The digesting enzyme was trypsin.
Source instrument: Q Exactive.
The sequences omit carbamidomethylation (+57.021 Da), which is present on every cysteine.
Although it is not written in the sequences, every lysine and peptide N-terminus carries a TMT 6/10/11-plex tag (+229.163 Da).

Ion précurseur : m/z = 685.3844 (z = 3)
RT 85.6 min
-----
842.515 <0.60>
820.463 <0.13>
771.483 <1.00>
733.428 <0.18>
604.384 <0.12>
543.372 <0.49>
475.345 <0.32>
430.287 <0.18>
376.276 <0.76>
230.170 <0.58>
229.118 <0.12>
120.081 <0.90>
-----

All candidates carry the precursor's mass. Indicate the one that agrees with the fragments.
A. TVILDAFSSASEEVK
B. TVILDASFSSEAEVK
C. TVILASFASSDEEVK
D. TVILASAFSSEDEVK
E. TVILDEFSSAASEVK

Candidate A.

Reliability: 0.99
Identified fragments:
| m/z | ion |
|---|---|
| 120.081 | immonium F |
| 229.118 | int. LD |
| 230.170 | whole tag |
| 376.276 | y1 |
| 430.287 | b2 |
| 475.345 | y2 |
| 543.372 | b3 |
| 604.384 | y3 |
| 733.428 | y4 |
| 771.483 | b5 |
| 820.463 | y5 |
| 842.515 | b6 |